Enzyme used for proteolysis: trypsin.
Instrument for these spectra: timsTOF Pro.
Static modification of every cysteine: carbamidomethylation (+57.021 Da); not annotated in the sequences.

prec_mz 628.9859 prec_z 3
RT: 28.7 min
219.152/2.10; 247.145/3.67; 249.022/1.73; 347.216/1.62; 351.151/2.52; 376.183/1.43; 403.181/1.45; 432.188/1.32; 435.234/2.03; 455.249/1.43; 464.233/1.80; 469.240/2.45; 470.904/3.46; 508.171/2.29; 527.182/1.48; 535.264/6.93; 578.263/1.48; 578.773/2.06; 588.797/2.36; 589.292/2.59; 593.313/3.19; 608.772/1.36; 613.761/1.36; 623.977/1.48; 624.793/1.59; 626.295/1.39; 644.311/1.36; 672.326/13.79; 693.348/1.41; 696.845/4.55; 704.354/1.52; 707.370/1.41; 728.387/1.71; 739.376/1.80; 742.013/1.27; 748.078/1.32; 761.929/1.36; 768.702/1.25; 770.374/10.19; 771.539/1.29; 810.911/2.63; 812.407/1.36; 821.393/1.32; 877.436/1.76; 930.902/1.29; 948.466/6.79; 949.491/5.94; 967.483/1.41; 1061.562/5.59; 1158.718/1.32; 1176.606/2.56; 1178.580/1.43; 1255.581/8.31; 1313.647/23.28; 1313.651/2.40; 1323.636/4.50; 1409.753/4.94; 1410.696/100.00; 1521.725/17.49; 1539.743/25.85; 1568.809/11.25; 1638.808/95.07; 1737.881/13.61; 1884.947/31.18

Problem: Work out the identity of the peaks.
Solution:
y11	1410.696
y13	1638.808
parent	1884.947
y12	1539.743
y10	1313.647
y12-H2O	1521.725
y5	672.326
y14	1737.881
y12²⁺	770.374
y4	535.264
y7	948.466
y8	1061.562
y11-H2O²⁺	696.845
b2	247.145
y13-H2O²⁺	810.911
b8²⁺	469.240
y9²⁺	588.797
a2	219.152
internal-PHDLYL	739.376
internal-PHDLY	626.295

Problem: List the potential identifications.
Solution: FVVEPHDLYLHCTVR
Chance of being right: 99%
Not ruled out: n/a

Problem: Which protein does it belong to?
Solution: ZP domain-containing protein (GSONMT00023065001, A0A060Z557, Oncorhynchus mykiss), residues 302 to 316; number of other genes with the same peptide: 1.

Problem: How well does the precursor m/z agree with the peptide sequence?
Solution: +0.3 ppm, based on a calculated m/z of 628.9857.

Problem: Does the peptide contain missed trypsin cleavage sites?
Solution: No, none.

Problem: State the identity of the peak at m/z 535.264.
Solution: Ion y4 is the peak at m/z 535.264: the last 4 residues (CTVR), charge 1+.